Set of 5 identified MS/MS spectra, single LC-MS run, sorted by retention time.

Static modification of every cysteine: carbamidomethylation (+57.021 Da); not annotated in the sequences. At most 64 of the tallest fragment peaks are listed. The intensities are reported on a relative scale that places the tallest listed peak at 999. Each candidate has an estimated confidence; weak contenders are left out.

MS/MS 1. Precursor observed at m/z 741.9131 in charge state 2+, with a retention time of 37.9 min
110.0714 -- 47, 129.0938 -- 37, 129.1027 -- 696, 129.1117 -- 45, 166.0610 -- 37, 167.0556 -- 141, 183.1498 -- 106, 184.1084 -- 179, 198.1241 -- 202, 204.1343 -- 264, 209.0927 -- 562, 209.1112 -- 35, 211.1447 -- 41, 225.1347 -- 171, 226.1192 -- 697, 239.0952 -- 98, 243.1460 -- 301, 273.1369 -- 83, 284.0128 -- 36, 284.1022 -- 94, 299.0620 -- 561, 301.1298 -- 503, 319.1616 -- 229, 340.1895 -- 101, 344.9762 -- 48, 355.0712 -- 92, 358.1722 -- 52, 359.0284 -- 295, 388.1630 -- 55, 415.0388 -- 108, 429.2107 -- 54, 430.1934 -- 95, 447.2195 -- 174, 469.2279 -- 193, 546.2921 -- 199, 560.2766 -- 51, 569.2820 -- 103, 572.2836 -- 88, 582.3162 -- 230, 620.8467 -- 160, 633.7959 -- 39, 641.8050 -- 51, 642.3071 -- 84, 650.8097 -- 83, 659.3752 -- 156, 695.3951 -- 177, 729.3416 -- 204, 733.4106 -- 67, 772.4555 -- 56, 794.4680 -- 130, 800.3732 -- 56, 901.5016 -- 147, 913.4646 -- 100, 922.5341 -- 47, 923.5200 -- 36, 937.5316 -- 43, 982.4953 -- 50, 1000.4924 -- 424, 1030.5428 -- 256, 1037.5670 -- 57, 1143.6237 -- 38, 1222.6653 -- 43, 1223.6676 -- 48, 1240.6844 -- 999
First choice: NKPIEEIIVQN(+0.98)GK [0.99]
Chemical formula: C65H111N17O22 | Monoisotopic mass: 1481.8090 Da
Explained peaks: 204.1343 y2, 319.1616 y3, 447.2195 y4, 546.2921 y5, 659.3752 y6, 772.4555 y7, 901.5016 y8, 1030.5428 y9, 1143.6237 y10, 1240.6844 y11, 620.8467 y11++, 243.1460 b2, 582.3162 b5, 937.5316 b8, 129.1027 y1-H2O, 429.2107 y4-H2O, 430.1934 y4-NH3, 1222.6653 y11-H2O, 1223.6676 y11-NH3, 225.1347 b2-H2O, 226.1192 b2-NH3, 733.4106 parent-NH3++, 183.1498 internal PI-CO, 211.1447 internal PI, 340.1895 internal PIE, 469.2279 internal PIEE, 695.3951 internal PIEEII

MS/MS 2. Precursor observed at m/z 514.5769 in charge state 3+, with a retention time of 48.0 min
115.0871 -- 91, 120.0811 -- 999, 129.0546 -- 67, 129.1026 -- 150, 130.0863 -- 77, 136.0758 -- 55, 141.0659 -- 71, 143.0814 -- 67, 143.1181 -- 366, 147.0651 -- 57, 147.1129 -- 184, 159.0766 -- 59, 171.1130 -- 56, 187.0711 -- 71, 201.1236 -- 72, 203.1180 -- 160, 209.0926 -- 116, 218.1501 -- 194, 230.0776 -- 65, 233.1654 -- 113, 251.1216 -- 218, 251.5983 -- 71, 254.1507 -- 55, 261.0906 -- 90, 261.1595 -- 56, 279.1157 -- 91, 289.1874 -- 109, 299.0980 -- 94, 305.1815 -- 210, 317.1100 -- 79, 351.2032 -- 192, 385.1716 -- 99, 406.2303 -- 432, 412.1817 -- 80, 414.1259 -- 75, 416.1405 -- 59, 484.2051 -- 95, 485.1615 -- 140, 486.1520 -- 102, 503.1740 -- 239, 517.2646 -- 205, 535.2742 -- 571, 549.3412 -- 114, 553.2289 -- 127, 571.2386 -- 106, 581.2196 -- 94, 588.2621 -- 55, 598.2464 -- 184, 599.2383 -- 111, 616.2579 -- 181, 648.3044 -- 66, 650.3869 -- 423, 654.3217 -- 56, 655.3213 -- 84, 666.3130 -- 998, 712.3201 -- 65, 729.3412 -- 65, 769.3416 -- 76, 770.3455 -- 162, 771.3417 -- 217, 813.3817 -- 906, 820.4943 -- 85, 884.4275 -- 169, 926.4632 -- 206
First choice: ADDNSLLFMETSAK [0.99]
Chemical formula: C65H104N16O25S | Monoisotopic mass: 1540.7079 Da
Explained peaks: 147.1129 y1, 218.1501 y2, 305.1815 y3, 406.2303 y4, 535.2742 y5, 666.3130 y6, 813.3817 y7, 926.4632 y8, 187.0711 b2, 416.1405 b4, 503.1740 b5, 616.2579 b6, 729.3412 b7, 129.1026 y1-H2O, 130.0863 y1-NH3, 201.1236 y2-NH3, 517.2646 y5-H2O, 648.3044 y6-H2O, 485.1615 b5-H2O, 486.1520 b5-NH3, 598.2464 b6-H2O, 712.3201 b7-NH3, 159.0766 a2, 588.2621 a6, 230.0776 internal DN, 233.1654 internal LF-CO, 251.1216 internal FM-CO, 261.0906 internal ME, 261.1595 internal LF, 279.1157 internal FM, 299.0980 internal DNS-H2O, 317.1100 internal DNS, 120.0811 imm. F

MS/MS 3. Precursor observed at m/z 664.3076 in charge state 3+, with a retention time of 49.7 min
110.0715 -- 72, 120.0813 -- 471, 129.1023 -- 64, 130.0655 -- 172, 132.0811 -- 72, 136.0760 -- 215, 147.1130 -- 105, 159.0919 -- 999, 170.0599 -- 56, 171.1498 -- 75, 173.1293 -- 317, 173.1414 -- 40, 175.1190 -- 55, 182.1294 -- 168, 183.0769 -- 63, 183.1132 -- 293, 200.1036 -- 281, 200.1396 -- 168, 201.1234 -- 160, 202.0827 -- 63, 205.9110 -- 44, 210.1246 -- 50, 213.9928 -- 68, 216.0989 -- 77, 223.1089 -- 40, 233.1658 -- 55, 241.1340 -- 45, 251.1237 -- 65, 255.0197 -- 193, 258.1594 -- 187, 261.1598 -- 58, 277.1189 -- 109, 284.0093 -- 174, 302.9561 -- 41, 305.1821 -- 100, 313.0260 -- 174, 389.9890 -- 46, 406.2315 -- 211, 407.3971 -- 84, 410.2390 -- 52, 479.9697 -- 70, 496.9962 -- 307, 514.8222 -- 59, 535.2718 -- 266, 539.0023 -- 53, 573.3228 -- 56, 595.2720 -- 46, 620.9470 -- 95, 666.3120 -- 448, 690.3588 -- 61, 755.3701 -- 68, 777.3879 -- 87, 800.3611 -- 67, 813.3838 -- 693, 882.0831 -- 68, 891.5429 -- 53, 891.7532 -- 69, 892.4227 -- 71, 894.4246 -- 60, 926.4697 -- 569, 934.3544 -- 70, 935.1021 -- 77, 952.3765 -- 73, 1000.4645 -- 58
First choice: AQSYADDNSLLFMETSAK [0.99]
Chemical formula: C85H131N21O32S | Monoisotopic mass: 1989.8990 Da
Explained peaks: 147.1130 y1, 305.1821 y3, 406.2315 y4, 535.2718 y5, 666.3120 y6, 813.3838 y7, 926.4697 y8, 200.1036 b2, 952.3765 b9, 129.1023 y1-H2O, 200.1396 y2-H2O, 201.1234 y2-NH3, 183.0769 b2-NH3, 934.3544 b9-H2O, 120.0813 imm. F, 136.0760 imm. Y

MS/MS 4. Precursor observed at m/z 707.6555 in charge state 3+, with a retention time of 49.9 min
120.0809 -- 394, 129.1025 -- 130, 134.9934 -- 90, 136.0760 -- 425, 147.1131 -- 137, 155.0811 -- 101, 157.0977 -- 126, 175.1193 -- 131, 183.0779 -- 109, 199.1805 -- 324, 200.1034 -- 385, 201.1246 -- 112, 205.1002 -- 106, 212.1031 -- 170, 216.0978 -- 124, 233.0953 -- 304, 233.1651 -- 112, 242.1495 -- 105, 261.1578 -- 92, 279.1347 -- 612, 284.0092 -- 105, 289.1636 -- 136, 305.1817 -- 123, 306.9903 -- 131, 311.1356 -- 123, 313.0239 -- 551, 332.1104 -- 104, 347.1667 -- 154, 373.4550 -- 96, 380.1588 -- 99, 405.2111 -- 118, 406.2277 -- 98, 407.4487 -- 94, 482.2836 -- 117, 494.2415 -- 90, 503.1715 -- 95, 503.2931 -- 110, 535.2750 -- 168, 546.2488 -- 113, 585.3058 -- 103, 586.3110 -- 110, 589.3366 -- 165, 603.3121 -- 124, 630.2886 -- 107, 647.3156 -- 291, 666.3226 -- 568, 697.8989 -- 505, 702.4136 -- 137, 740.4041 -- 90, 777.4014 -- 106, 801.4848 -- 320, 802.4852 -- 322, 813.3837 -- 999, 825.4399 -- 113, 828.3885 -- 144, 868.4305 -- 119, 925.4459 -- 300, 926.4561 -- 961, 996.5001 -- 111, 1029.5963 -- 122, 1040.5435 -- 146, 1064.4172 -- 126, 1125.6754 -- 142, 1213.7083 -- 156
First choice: EAQSYADDNSLLFMETSAK via the M+1 peak [0.90]
Chemical formula: C90H138N22O35S | Monoisotopic mass: 2118.9416 Da
Explained peaks: 147.1131 y1, 305.1817 y3, 406.2277 y4, 535.2750 y5, 666.3226 y6, 813.3837 y7, 926.4561 y8, 129.1025 y1-H2O, 201.1246 y2-NH3, 183.0779 b2-H2O, 311.1356 b3-H2O, 120.0809 imm. F, 136.0760 imm. Y

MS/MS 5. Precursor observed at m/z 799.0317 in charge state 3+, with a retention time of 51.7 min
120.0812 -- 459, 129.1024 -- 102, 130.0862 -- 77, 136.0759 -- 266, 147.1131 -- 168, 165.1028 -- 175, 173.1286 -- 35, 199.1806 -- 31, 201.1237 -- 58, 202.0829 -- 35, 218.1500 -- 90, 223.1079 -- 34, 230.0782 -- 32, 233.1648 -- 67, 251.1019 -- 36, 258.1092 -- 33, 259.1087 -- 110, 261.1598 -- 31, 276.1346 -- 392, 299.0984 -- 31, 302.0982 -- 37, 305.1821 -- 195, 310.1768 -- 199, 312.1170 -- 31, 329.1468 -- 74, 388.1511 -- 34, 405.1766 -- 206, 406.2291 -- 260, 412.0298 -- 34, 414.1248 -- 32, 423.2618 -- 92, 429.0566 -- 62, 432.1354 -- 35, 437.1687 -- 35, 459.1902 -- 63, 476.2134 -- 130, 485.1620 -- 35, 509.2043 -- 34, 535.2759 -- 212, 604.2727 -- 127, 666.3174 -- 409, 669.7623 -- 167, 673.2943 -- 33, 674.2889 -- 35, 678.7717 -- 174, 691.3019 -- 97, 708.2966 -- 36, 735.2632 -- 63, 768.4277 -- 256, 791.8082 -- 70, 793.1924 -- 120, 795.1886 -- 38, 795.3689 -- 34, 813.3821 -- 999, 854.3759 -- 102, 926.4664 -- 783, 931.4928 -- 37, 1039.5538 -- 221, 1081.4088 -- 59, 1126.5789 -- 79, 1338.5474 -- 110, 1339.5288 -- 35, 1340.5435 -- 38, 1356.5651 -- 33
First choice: FQEAQSYADDNSLLFMETSAK [0.99]
Chemical formula: C104H155N25O38S | Monoisotopic mass: 2394.0686 Da
Explained peaks: 147.1131 y1, 218.1500 y2, 305.1821 y3, 406.2291 y4, 535.2759 y5, 666.3174 y6, 813.3821 y7, 926.4664 y8, 1039.5538 y9, 1126.5789 y10, 276.1346 b2, 405.1766 b3, 476.2134 b4, 604.2727 b5, 691.3019 b6, 854.3759 b7, 129.1024 y1-H2O, 130.0862 y1-NH3, 201.1237 y2-NH3, 795.3689 y7-H2O, 259.1087 b2-NH3, 388.1511 b3-NH3, 459.1902 b4-NH3, 673.2943 b6-H2O, 202.0829 internal NS, 223.1079 internal SY-CO, 230.0782 internal DN, 233.1648 internal LF-CO, 251.1019 internal SY, 258.1092 internal QE, 261.1598 internal LF, 302.0982 internal ADD, 329.1468 internal QEA, 432.1354 internal DDNS, 437.1687 internal SYAD, 509.2043 internal FMET, 120.0812 imm. F, 136.0759 imm. Y

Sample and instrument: The origin of the sample is Homo sapiens. Fragmentation type: HCD.